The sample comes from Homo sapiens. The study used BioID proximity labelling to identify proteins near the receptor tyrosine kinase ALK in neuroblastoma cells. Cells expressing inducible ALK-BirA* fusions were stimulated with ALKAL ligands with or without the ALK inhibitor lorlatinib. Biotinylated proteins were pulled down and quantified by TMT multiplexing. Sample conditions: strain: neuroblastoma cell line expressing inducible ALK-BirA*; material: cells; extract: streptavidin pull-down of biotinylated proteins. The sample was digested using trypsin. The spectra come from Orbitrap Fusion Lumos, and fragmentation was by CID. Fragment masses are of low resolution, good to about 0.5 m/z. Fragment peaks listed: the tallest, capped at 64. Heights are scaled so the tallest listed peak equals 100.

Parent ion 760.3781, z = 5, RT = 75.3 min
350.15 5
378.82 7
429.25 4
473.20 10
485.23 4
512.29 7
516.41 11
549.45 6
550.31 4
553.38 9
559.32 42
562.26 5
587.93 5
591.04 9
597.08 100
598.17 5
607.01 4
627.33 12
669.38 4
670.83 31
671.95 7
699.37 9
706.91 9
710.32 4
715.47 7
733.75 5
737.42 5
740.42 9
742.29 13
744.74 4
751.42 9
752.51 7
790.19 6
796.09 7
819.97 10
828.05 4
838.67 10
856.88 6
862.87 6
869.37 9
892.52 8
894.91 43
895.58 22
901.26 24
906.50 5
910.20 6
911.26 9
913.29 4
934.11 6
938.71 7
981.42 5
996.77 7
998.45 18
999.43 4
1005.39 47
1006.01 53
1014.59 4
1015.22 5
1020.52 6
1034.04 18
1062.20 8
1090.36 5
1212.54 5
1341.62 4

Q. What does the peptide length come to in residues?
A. Its length is 28 residues.

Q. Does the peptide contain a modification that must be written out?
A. Yes, modified as follows: a TMTpro tag on the N-terminus and a TMTpro tag on K8.

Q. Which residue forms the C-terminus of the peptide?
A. Arginine (R)

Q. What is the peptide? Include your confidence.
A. (tmtpro)-EAGHGTQK(tmtpro)EEIPEEELAEDVEEIDHAER (99%)

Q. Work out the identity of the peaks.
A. 512.29 [y4]; 627.33 [y5]; 740.42 [y6]; 869.37 [y7]; 998.45 [y8]; 549.45 [y9(2+)]; 1212.54 [y10]; 1341.62 [y11]; 706.91 [y12(2+)]; 828.05 [y14(2+)]; 892.52 [y15(2+)]; 1005.39 [y17(2+)]; 670.83 [y17(3+)]; 1062.20 [y18(2+)]; 751.42 [y19(3+)]; 1034.04 [y24(3+)]; 562.26 [b3]; 699.37 [b4]; 350.15 [b4(2+)]; 378.82 [b5(2+)]; 429.25 [b6(2+)]; 838.67 [b10(2+)]; 894.91 [b11(2+)]; 901.26 [b19(3+)]; 999.43 [y8 M+1]

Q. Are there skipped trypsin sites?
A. The missed-cleavage count is 1, with no cut after K8.

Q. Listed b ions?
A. b3, b4, b5, b6, b10, b11 and b19.

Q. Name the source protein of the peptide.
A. Plasma membrane calcium-transporting ATPase 1 (ATP2B1, P20020), residues 1071 to 1098.